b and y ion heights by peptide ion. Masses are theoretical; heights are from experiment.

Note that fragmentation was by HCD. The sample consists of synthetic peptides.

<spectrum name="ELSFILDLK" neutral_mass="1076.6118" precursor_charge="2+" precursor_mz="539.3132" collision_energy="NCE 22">
<msms>
<Peak mz="147.113" RelativeIntensity="14" label="y1"/>
<Peak mz="243.134" RelativeIntensity="29" label="b2"/>
<Peak mz="260.197" RelativeIntensity="30" label="y2"/>
<Peak mz="330.166" RelativeIntensity="7" label="b3"/>
<Peak mz="374.734" RelativeIntensity="12" label="y6 2+"/>
<Peak mz="375.224" RelativeIntensity="31" label="y3"/>
<Peak mz="418.250" RelativeIntensity="32" label="y7 2+"/>
<Peak mz="488.308" RelativeIntensity="100" label="y4"/>
<Peak mz="601.392" RelativeIntensity="94" label="y5"/>
<Peak mz="748.460" RelativeIntensity="28" label="y6"/>
<Peak mz="835.492" RelativeIntensity="91" label="y7"/>
</msms>
</spectrum>

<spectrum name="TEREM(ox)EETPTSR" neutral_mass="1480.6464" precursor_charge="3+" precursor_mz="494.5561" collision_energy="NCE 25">
<msms>
<Peak mz="230.629" RelativeIntensity="39" label="y4 2+"/>
<Peak mz="231.098" RelativeIntensity="8" label="b2"/>
<Peak mz="262.151" RelativeIntensity="2" label="y2"/>
<Peak mz="281.153" RelativeIntensity="11" label="y5 2+"/>
<Peak mz="332.142" RelativeIntensity="4" label="b5 2+"/>
<Peak mz="363.199" RelativeIntensity="4" label="y3"/>
<Peak mz="387.199" RelativeIntensity="4" label="b3"/>
<Peak mz="396.663" RelativeIntensity="11" label="b6 2+"/>
<Peak mz="460.251" RelativeIntensity="100" label="y4"/>
<Peak mz="461.185" RelativeIntensity="24" label="b7 2+"/>
<Peak mz="511.708" RelativeIntensity="35" label="b8 2+"/>
<Peak mz="561.299" RelativeIntensity="33" label="y5"/>
<Peak mz="626.285" RelativeIntensity="12" label="y10 2+"/>
<Peak mz="663.277" RelativeIntensity="10" label="b5"/>
<Peak mz="690.342" RelativeIntensity="7" label="y6"/>
<Peak mz="690.807" RelativeIntensity="6" label="y11 2+"/>
<Peak mz="792.319" RelativeIntensity="12" label="b6"/>
<Peak mz="819.384" RelativeIntensity="3" label="y7"/>
<Peak mz="921.362" RelativeIntensity="13" label="b7"/>
<Peak mz="1022.410" RelativeIntensity="13" label="b8"/>
</msms>
</spectrum>

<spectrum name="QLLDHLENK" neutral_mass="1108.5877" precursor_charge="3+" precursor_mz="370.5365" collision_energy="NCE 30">
<msms>
<Peak mz="147.113" RelativeIntensity="58" label="y1"/>
<Peak mz="242.150" RelativeIntensity="3" label="b2"/>
<Peak mz="252.145" RelativeIntensity="2" label="y4 2+"/>
<Peak mz="261.156" RelativeIntensity="81" label="y2"/>
<Peak mz="320.674" RelativeIntensity="100" label="y5 2+"/>
<Peak mz="378.188" RelativeIntensity="99" label="y6 2+"/>
<Peak mz="390.198" RelativeIntensity="32" label="y3"/>
<Peak mz="434.730" RelativeIntensity="77" label="y7 2+"/>
<Peak mz="482.248" RelativeIntensity="7" label="b8 2+"/>
<Peak mz="491.272" RelativeIntensity="4" label="y8 2+"/>
<Peak mz="503.282" RelativeIntensity="73" label="y4"/>
<Peak mz="640.341" RelativeIntensity="34" label="y5"/>
<Peak mz="755.368" RelativeIntensity="30" label="y6"/>
</msms>
</spectrum>

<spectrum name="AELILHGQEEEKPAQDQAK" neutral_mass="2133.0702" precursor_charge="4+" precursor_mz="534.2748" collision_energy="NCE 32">
<msms>
<Peak mz="147.113" RelativeIntensity="16" label="y1"/>
<Peak mz="201.087" RelativeIntensity="77" label="b2"/>
<Peak mz="218.150" RelativeIntensity="9" label="y2"/>
<Peak mz="314.171" RelativeIntensity="15" label="b3"/>
<Peak mz="346.208" RelativeIntensity="10" label="y3"/>
<Peak mz="379.196" RelativeIntensity="35" label="y7 2+"/>
<Peak mz="443.243" RelativeIntensity="7" label="y8 2+"/>
<Peak mz="461.235" RelativeIntensity="6" label="y4"/>
<Peak mz="507.764" RelativeIntensity="8" label="y9 2+"/>
<Peak mz="532.253" RelativeIntensity="55" label="y14 3+"/>
<Peak mz="569.948" RelativeIntensity="55" label="y15 3+"/>
<Peak mz="572.286" RelativeIntensity="6" label="y10 2+"/>
<Peak mz="589.294" RelativeIntensity="6" label="y5"/>
<Peak mz="607.643" RelativeIntensity="36" label="y16 3+"/>
<Peak mz="645.337" RelativeIntensity="98" label="y17 3+"/>
<Peak mz="660.331" RelativeIntensity="10" label="y6"/>
<Peak mz="688.352" RelativeIntensity="19" label="y18 3+"/>
<Peak mz="700.836" RelativeIntensity="7" label="y12 2+"/>
<Peak mz="729.347" RelativeIntensity="57" label="y13 2+"/>
<Peak mz="757.384" RelativeIntensity="100" label="y7"/>
<Peak mz="797.876" RelativeIntensity="53" label="y14 2+"/>
<Peak mz="854.418" RelativeIntensity="35" label="y15 2+"/>
<Peak mz="885.479" RelativeIntensity="4" label="y8"/>
<Peak mz="910.961" RelativeIntensity="5" label="y16 2+"/>
<Peak mz="1014.521" RelativeIntensity="3" label="y9"/>
</msms>
</spectrum>

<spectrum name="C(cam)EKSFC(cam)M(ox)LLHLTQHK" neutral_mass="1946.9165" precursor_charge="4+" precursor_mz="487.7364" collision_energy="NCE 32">
<msms>
<Peak mz="147.113" RelativeIntensity="100" label="y1"/>
<Peak mz="284.172" RelativeIntensity="70" label="y2"/>
<Peak mz="290.081" RelativeIntensity="17" label="b2"/>
<Peak mz="382.214" RelativeIntensity="53" label="y6 2+"/>
<Peak mz="438.756" RelativeIntensity="40" label="y7 2+"/>
<Peak mz="513.278" RelativeIntensity="79" label="y4"/>
<Peak mz="568.816" RelativeIntensity="50" label="y9 2+"/>
<Peak mz="626.362" RelativeIntensity="70" label="y5"/>
<Peak mz="648.831" RelativeIntensity="23" label="y10 2+"/>
<Peak mz="763.421" RelativeIntensity="72" label="y6"/>
<Peak mz="765.881" RelativeIntensity="15" label="y12 2+"/>
</msms>
</spectrum>

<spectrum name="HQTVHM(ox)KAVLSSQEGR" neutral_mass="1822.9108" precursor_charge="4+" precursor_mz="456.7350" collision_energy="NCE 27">
<msms>
<Peak mz="175.119" RelativeIntensity="7" label="y1"/>
<Peak mz="232.140" RelativeIntensity="44" label="y2"/>
<Peak mz="245.124" RelativeIntensity="7" label="y4 2+"/>
<Peak mz="266.125" RelativeIntensity="13" label="b2"/>
<Peak mz="288.640" RelativeIntensity="17" label="y5 2+"/>
<Peak mz="302.154" RelativeIntensity="11" label="b5 2+"/>
<Peak mz="332.156" RelativeIntensity="7" label="y6 2+"/>
<Peak mz="350.183" RelativeIntensity="5" label="b9 3+"/>
<Peak mz="361.183" RelativeIntensity="100" label="y3"/>
<Peak mz="367.172" RelativeIntensity="4" label="b3"/>
<Peak mz="375.671" RelativeIntensity="4" label="b6 2+"/>
<Peak mz="387.878" RelativeIntensity="18" label="b10 3+"/>
<Peak mz="388.698" RelativeIntensity="2" label="y7 2+"/>
<Peak mz="416.889" RelativeIntensity="12" label="b11 3+"/>
<Peak mz="439.719" RelativeIntensity="10" label="b7 2+"/>
<Peak mz="445.899" RelativeIntensity="6" label="b12 3+"/>
<Peak mz="453.566" RelativeIntensity="2" label="y12 3+"/>
<Peak mz="466.241" RelativeIntensity="13" label="b4"/>
<Peak mz="475.237" RelativeIntensity="19" label="b8 2+"/>
<Peak mz="488.586" RelativeIntensity="6" label="b13 3+"/>
<Peak mz="489.242" RelativeIntensity="77" label="y4"/>
<Peak mz="524.771" RelativeIntensity="38" label="b9 2+"/>
<Peak mz="576.274" RelativeIntensity="67" label="y5"/>
<Peak mz="581.313" RelativeIntensity="36" label="b10 2+"/>
<Peak mz="603.300" RelativeIntensity="11" label="b5"/>
<Peak mz="611.316" RelativeIntensity="2" label="y11 2+"/>
<Peak mz="624.830" RelativeIntensity="26" label="b11 2+"/>
<Peak mz="663.306" RelativeIntensity="69" label="y6"/>
<Peak mz="668.346" RelativeIntensity="9" label="b12 2+"/>
<Peak mz="679.846" RelativeIntensity="2" label="y12 2+"/>
<Peak mz="732.375" RelativeIntensity="4" label="b13 2+"/>
<Peak mz="750.335" RelativeIntensity="3" label="b6"/>
<Peak mz="776.390" RelativeIntensity="4" label="y7"/>
</msms>
</spectrum>

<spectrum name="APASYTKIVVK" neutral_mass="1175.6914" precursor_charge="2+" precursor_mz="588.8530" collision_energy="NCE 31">
<msms>
<Peak mz="147.113" RelativeIntensity="20" label="y1"/>
<Peak mz="169.097" RelativeIntensity="39" label="b2"/>
<Peak mz="240.134" RelativeIntensity="14" label="b3"/>
<Peak mz="246.181" RelativeIntensity="16" label="y2"/>
<Peak mz="327.166" RelativeIntensity="7" label="b4"/>
<Peak mz="345.250" RelativeIntensity="8" label="y3"/>
<Peak mz="425.773" RelativeIntensity="2" label="y7 2+"/>
<Peak mz="458.334" RelativeIntensity="6" label="y4"/>
<Peak mz="469.289" RelativeIntensity="9" label="y8 2+"/>
<Peak mz="490.230" RelativeIntensity="2" label="b5"/>
<Peak mz="504.808" RelativeIntensity="10" label="y9 2+"/>
<Peak mz="553.334" RelativeIntensity="100" label="y10 2+"/>
<Peak mz="586.429" RelativeIntensity="6" label="y5"/>
<Peak mz="591.277" RelativeIntensity="2" label="b6"/>
<Peak mz="687.476" RelativeIntensity="16" label="y6"/>
<Peak mz="719.372" RelativeIntensity="5" label="b7"/>
<Peak mz="832.456" RelativeIntensity="8" label="b8"/>
<Peak mz="850.540" RelativeIntensity="16" label="y7"/>
<Peak mz="931.525" RelativeIntensity="13" label="b9"/>
<Peak mz="937.572" RelativeIntensity="39" label="y8"/>
<Peak mz="1008.609" RelativeIntensity="44" label="y9"/>
<Peak mz="1030.593" RelativeIntensity="7" label="b10"/>
<Peak mz="1105.662" RelativeIntensity="4" label="y10"/>
</msms>
</spectrum>